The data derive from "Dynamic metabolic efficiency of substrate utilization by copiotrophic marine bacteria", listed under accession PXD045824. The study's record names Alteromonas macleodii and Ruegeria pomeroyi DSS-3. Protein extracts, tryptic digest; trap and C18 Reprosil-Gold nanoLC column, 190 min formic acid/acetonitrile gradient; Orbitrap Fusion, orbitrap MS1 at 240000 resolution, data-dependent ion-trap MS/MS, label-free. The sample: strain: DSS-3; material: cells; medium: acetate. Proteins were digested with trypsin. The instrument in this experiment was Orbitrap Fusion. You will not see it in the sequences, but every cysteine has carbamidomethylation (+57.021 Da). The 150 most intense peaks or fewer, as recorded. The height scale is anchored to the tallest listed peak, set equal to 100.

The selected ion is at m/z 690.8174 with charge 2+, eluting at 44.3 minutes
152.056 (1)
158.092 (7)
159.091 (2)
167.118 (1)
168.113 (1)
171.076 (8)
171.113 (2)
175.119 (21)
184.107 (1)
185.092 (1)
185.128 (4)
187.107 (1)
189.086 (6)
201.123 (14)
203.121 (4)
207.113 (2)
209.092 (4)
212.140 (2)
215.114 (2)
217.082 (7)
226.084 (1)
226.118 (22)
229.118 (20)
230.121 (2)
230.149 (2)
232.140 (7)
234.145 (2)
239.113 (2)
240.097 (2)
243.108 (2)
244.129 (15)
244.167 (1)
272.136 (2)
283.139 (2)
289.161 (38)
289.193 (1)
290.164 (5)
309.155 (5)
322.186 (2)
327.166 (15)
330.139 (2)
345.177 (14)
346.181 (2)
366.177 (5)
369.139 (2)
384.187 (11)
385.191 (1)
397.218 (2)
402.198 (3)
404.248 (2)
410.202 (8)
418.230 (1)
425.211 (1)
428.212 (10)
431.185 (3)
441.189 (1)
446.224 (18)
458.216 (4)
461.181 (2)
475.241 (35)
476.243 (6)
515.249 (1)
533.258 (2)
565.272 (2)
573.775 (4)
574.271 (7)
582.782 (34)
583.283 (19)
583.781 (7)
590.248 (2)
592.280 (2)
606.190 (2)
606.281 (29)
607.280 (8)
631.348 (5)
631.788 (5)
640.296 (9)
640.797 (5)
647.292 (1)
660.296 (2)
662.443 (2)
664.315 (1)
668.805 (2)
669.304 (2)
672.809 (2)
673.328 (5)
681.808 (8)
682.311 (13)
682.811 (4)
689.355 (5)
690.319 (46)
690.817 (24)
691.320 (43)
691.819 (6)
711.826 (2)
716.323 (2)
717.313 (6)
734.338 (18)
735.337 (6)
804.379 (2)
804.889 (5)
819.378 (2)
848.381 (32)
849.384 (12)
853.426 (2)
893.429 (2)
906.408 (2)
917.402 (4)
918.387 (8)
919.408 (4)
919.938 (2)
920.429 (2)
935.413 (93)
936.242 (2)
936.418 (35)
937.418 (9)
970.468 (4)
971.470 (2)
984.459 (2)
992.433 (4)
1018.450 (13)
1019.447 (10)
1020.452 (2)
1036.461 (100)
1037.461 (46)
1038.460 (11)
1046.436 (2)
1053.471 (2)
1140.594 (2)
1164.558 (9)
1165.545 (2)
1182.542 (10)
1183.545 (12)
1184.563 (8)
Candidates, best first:
1) TDKTSNQMWGGR | confident, 99%
Modifications: none
Mass error: -3.6 ppm
Bond coverage: 11 of 11
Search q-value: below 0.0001
Order not fixed by the main ion series: none
What each peak is: 175.12 = y1 | 232.14 = y2 | 289.16 = y3 | 475.24 = y4 | 606.28 = y5 | 734.34 = y6 | 848.38 = y7 | 935.41 = y8 | 1036.46 = y9 | 1164.56 = y10 | 582.78 = y10++ | 640.30 = y11++ | 217.08 = b2 | 345.18 = b3 | 446.22 = b4 | 533.26 = b5 | 158.09 = y1-NH3 | 215.11 = y2-NH3 | 272.14 = y3-NH3 | 458.22 = y4-NH3 | 717.31 = y6-NH3 | 917.40 = y8-H2O | 918.39 = y8-NH3 | 1018.45 = y9-H2O | 573.78 = y10-H2O++ | 574.27 = y10-NH3++ | 631.79 = y11-NH3++ | 327.17 = b3-H2O | 428.21 = b4-H2O | 515.25 = b5-H2O | 189.09 = a2 | 418.23 = a4 | 681.81 = prec-H2O++ | 682.31 = prec-NH3++ | 690.82 = prec++ | 212.14 = int(KT-H2O) | 230.15 = int(KT) | 243.11 = int(NQ) | 244.13 = int(DK) | 330.14 = int(SNQ) | 431.19 = int(TSNQ) | 461.18 = int(SNQM) | 159.09 = immonium W | 290.16 = y3 iso1 | 346.18 = b3 iso1 | 476.24 = y4 iso1 | 583.28 = y10++ iso1 | 583.78 = y10++ iso2 | 607.28 = y5 iso1 | 640.80 = y11++ iso1 | 682.81 = prec-NH3++ iso1 | 735.34 = y6 iso1 | 849.38 = y7 iso1 | 936.42 = y8 iso1 | 937.42 = y8 iso2 | 1019.45 = y9-H2O iso1 | 1020.45 = y9-H2O iso2 | 1037.46 = y9 iso1 | 1038.46 = y9 iso2